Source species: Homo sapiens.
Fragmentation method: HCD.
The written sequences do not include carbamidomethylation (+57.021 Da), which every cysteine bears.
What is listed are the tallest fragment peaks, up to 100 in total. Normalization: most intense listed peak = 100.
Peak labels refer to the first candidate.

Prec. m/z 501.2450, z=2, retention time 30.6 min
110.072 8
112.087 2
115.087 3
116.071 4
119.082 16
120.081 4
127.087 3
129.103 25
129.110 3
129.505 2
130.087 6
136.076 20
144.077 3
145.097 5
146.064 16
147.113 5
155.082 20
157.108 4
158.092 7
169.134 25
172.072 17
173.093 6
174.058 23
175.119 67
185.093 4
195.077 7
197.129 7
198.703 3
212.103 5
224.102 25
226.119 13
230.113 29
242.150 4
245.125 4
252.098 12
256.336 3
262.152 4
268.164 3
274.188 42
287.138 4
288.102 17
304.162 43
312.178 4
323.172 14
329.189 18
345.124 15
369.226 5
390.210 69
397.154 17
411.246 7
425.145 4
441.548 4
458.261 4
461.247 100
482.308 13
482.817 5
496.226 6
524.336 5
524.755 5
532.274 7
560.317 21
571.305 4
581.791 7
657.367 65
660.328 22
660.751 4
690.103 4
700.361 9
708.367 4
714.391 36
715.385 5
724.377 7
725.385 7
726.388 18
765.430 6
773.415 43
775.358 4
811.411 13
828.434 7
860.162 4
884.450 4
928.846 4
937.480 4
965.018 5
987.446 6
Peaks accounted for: 175.119 y1+; 262.152 y2+; 390.210 y4+; 461.247 y5+; 560.317 y6+; 657.367 y7+; 329.189 y7++; 714.391 y8+; 828.434 y9+; 174.058 b1+; 288.102 b2+; 345.124 b3+; 157.108 y1-H2O+; 158.092 y1-NH3+; 245.125 y2-NH3+; 811.411 y9-NH3+; 146.064 a1+; 127.087 internal GP-CO; 144.077 internal NG-CO; 155.082 internal GP; 169.134 internal PV-CO; 172.072 internal NG; 197.129 internal PV; 268.164 internal PVA; 112.087 immonium R-NH3
Peptide candidates:
1. [Acetyl]-MNGPVAGASR | very high, 99%
Elemental formula: C40H68N14O14S
Calculated monoisotopic mass: 1000.4760 Da
Precursor error: -0.6 ppm
Explained intensity: 50%
Protein's organism: Homo sapiens